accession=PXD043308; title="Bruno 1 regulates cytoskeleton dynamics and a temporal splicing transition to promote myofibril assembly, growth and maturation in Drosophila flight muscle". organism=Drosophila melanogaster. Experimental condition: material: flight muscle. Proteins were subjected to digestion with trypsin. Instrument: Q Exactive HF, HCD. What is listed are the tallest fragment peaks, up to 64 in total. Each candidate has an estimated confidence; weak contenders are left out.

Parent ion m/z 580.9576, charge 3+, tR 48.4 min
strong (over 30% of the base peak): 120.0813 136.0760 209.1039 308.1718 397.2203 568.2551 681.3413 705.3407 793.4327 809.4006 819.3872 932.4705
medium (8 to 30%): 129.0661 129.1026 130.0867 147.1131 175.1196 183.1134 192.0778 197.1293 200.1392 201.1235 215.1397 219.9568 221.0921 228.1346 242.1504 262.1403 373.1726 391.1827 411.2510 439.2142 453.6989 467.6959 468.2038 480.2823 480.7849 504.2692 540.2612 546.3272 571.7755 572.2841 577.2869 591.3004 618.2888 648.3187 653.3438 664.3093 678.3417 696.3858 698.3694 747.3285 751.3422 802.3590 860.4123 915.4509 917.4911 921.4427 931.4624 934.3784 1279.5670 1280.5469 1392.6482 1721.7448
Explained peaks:
  147.1131 y1
  262.1403 y2
  391.1827 y3
  504.2692 y4
  591.3004 y5
  648.3187 y6
  705.3407 y7
  819.3872 y8
  932.4705 y9
  209.1039 b2
  308.1718 b3
  439.2142 b4
  568.2551 b5
  681.3413 b6
  809.4006 b7
  129.1026 y1-H2O
  130.0867 y1-NH3
  373.1726 y3-H2O
  802.3590 y8-NH3
  915.4509 y9-NH3
  540.2612 a5
  653.3438 a6
  183.1134 internal-SI-H2O
  200.1392 internal-LN-CO
  201.1235 internal-SI
  228.1346 internal-LN
  242.1504 internal-IQ
Best match: AHVMEIQLNGGSIEDK 0.99
Monoisotopic mass: 1739.8512 Da; Precursor error: -0.2 ppm; Explained intensity: 52%; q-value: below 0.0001; Observed mass: 1739.851 Da; Residues the ladder does not order: A1-H2